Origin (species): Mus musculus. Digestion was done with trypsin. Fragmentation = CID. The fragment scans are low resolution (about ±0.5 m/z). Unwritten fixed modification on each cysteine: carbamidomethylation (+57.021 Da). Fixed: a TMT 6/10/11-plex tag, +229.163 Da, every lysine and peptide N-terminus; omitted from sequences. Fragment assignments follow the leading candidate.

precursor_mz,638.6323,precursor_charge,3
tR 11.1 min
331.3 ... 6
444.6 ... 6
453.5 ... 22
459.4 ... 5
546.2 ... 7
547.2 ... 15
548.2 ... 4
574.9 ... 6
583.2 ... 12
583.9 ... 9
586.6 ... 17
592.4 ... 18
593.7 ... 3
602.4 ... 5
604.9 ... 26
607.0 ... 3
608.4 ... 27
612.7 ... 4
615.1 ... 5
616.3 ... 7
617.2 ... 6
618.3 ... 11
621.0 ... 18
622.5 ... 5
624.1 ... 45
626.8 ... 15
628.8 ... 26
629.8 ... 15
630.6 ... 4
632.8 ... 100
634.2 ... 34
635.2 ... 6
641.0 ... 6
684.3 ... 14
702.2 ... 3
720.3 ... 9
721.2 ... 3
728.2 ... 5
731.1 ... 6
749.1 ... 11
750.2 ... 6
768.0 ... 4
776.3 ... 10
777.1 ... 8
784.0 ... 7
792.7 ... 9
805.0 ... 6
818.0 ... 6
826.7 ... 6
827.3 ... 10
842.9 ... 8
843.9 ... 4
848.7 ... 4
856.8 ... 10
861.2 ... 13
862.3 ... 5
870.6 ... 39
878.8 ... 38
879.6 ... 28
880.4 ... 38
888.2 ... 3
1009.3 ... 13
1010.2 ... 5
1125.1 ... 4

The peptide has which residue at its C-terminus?
Arginine (R).

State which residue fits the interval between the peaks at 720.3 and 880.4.
gap=160.1; residue=cysteine (C) with carbamidomethylation; residue mass=160.0

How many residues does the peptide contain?
15 residues in total.

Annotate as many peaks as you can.
331.3 b1, 453.5 y8++, 459.4 b2, 546.2 b3, 547.2 y5, 548.2 y5 isotope, 583.2 b8++, 632.8 p-H2O+++, 634.2 y6, 635.2 y6 isotope, 684.3 b10++, 702.2 b5-H2O, 720.3 b5, 721.2 b5 isotope, 728.2 y13++, 749.1 y7, 750.2 y7 isotope, 776.3 b12++, 792.7 y14++, 827.3 b13++, 861.2 b14-H2O++, 870.6 b14++, 880.4 b6, 1009.3 b7, 1010.2 b7 isotope

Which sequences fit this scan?
TQSSSCERDSPSTSR
Confidence: 99%

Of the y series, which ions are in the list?
y5, y6, y7, y8, y13 and y14.

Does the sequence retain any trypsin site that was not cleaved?
1 missed: after R8.

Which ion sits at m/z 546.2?
m/z 546.2 corresponds to b3, i.e. the first 3 residues (TQS), charge 1+.

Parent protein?
Peripheral plasma membrane protein CASK (Cask, O70589), residues 573 to 587.